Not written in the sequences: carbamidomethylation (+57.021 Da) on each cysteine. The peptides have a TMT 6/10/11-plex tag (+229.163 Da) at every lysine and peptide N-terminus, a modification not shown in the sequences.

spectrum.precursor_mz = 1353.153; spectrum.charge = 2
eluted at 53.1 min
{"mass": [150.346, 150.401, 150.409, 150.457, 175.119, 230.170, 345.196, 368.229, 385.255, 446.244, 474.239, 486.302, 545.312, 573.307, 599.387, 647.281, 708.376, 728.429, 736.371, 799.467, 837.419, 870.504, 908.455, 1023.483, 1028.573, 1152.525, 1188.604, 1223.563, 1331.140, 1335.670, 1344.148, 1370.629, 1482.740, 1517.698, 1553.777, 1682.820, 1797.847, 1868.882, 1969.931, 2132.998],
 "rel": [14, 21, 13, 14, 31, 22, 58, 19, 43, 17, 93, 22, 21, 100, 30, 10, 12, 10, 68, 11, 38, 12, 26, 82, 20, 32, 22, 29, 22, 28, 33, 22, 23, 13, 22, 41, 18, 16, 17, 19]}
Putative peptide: DEVYTADEAFFCGTAAELTPIR
Assignment confidence: 99%
Formula: C117[13C]4H182N27[15N]O40S | Calculated monoisotopic mass: 2704.2893 Da | Explained intensity: 92% | Protein: Branched-chain-amino-acid aminotransferase (ilvE, A0A6P1ZGY0) | Location: 243-264 | Species: Oceanidesulfovibrio marinus | Residues the ladder does not order: G13-T14, P20-I21
Assignments: b3 at 573.31, b2 at 474.24, b7 at 1023.48, b4 at 736.37, b1 at 345.20, y3 at 385.26, y15 at 1682.82, b5 at 837.42, parent-H2O 2+ at 1344.15, b8 at 1152.53, y1 at 175.12, y5 at 599.39, b9 at 1223.56, y12 at 1335.67, b6 at 908.46, y13 at 1482.74, tag ion at 230.17, y14 at 1553.78, y11 at 1188.60, y4 at 486.30, b10 at 1370.63, a3 at 545.31, y10 at 1028.57, y19 at 2133.00, y3-NH3 at 368.23, y16 at 1797.85, a2 at 446.24, y18 at 1969.93, y17 at 1868.88, b11 at 1517.70, y8 at 870.50, a4 at 708.38, y7 at 799.47, y6 at 728.43

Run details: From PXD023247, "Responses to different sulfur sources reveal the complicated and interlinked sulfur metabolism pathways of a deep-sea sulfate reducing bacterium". The sample material stems from Oceanidesulfovibrio marinus. Cleavage enzyme: trypsin. The instrument was Q Exactive Plus, and the fragmentation method was HCD.